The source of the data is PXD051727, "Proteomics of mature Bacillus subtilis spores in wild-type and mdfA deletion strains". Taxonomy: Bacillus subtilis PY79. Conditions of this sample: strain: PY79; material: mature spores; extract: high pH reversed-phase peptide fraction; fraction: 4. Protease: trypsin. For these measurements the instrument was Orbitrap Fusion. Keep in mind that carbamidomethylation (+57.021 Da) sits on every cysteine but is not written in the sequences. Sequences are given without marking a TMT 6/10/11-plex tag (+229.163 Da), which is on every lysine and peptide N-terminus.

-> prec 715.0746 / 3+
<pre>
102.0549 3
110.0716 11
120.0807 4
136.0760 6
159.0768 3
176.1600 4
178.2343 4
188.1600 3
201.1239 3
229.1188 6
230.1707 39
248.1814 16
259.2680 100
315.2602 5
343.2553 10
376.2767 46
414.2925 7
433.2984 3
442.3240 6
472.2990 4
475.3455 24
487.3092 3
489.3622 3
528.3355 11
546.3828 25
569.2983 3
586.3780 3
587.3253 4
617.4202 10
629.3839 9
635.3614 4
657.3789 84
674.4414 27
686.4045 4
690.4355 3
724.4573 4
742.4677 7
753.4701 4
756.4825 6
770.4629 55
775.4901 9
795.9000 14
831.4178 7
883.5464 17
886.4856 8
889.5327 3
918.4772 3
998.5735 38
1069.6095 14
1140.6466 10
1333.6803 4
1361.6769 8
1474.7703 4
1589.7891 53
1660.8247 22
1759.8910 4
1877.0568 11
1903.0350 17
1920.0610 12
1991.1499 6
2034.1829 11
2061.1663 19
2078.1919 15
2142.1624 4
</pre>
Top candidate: LANEILDAANNTGAAVK (prob. 99%)
Elemental formula: C87[13C]8H161N23[15N]2O30 | Calculated mass: 2142.2050 Da | Error: -1.4 ppm | Matched intensity: 52% | Bond coverage: 16 of 16 | From protein: Small ribosomal subunit protein uS7 (rpsG, P21469) | Organism: Bacillus subtilis | Measured neutral mass: 2142.202 Da | Stretches of unproven order: none
Ion assignments: 376.2767 y1 | 475.3455 y2 | 546.3828 y3 | 617.4202 y4 | 674.4414 y5 | 775.4901 y6 | 889.5327 y7 | 343.2553 b1 | 414.2925 b2 | 528.3355 b3 | 657.3789 b4 | 770.4629 b5 | 883.5464 b6 | 998.5735 b7 | 1069.6095 b8 | 1140.6466 b9 | 315.2602 a1 | 629.3839 a4 | 742.4677 a5 | 159.0768 internal TG | 201.1239 internal LD-CO | 229.1188 internal LD | 102.0549 immonium E | 230.1707 intact tag